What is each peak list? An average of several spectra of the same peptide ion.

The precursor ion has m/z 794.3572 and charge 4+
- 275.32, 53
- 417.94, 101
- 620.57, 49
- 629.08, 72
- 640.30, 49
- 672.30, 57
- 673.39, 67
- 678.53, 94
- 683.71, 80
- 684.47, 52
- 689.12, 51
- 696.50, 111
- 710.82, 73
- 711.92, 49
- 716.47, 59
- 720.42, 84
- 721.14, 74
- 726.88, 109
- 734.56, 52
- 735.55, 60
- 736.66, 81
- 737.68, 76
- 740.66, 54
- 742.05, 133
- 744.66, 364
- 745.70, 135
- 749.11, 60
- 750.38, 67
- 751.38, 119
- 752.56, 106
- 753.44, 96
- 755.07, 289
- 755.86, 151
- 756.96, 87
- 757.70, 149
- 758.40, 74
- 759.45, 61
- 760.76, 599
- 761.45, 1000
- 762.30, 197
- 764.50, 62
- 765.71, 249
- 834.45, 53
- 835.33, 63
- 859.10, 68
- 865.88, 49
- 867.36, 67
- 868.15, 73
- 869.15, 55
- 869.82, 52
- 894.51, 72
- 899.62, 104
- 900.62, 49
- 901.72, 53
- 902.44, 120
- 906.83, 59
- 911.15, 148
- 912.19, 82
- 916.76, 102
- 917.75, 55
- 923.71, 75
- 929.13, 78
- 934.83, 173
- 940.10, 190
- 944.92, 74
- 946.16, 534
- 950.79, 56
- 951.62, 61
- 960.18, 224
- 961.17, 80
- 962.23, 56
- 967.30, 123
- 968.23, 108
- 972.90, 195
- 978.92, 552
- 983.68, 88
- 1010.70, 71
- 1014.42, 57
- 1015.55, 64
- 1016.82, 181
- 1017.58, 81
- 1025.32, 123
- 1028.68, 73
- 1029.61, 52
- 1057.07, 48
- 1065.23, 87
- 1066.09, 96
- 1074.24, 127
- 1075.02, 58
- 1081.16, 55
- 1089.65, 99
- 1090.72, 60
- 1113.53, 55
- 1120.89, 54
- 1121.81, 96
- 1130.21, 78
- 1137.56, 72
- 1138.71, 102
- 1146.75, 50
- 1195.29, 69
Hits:
1. IKTENSLLENNSNENKS(+79.97)ETDNENSDKK (confidence 60%)
2. IKTENSLLENNSNENKSET(+79.97)DNENSDKK (confidence 30%)
3. IKTENSLLENNSNENKSETDNENS(+79.97)DKK (confidence 5%)
The site of the modification is ambiguous.
Assigned peaks (top candidate): 946.16 y25-H3PO4 3+, 960.18 y16 2+, 1016.82 y17 2+, 911.15 y16-H3PO4 2+, 1074.24 y18 2+, 899.62 b8, 916.76 y15 2+, 1138.71 y19 2+, 417.94 y7 2+, 1089.65 y19-H3PO4 2+, 678.53 y17 3+, 720.42 y6, 1028.68 b9, 673.39 b6, 1113.53 b19 2+, 275.32 y2, 834.45 y7, 1029.61 b9 M+1, 900.62 b8 M+1

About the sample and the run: The sample was sourced from Plasmodium falciparum. How were the ions fragmented? By CID. Fragments were measured at unit resolution, so match them within 0.5 m/z.